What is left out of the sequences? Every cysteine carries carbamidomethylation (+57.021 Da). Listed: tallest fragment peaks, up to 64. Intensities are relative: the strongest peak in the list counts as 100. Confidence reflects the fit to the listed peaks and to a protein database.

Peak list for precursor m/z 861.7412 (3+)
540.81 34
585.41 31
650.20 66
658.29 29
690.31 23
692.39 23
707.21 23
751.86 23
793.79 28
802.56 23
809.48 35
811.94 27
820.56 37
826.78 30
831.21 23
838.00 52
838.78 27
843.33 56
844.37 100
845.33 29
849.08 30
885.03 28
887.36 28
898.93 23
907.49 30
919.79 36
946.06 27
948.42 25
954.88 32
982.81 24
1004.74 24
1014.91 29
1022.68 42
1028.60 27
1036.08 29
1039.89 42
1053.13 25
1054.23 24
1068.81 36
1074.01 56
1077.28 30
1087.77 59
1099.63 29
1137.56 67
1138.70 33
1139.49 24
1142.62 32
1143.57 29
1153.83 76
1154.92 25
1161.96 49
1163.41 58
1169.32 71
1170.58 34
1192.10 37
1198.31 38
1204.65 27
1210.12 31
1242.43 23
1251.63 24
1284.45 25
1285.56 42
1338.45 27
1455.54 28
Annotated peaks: y10 = 1137.56; b12^2 = 650.20; y9 = 1022.68; y21^2 = 1192.10; y7 = 820.56; b11 = 1170.58; y10+i = 1138.70; y20^2 = 1142.62; y8 = 907.49; y15^2 = 887.36; y6 = 692.39; y7-18 = 802.56; y12^2 = 707.21
Top hit: SIVNN[+0.9840]GHSFNVEFDDSQDFAVLK - 55%; SIVNNGHSFN[+0.9840]VEFDDSQDFAVLK - 25%; SIVN[+0.9840]NGHSFNVEFDDSQDFAVLK - 10%
Positional isomers that this scan does not fully resolve.
Species: Rattus norvegicus; Observed mass: 2582.202 Da

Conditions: Organism(s): Rattus norvegicus. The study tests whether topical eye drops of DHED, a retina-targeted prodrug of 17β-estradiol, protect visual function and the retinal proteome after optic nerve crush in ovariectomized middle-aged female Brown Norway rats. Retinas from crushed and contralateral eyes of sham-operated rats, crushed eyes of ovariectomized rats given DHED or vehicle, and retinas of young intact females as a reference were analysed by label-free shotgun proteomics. The proteins had been digested by trypsin. The peptides were measured on LTQ Orbitrap Velos. Fragment tolerance: 0.5 m/z.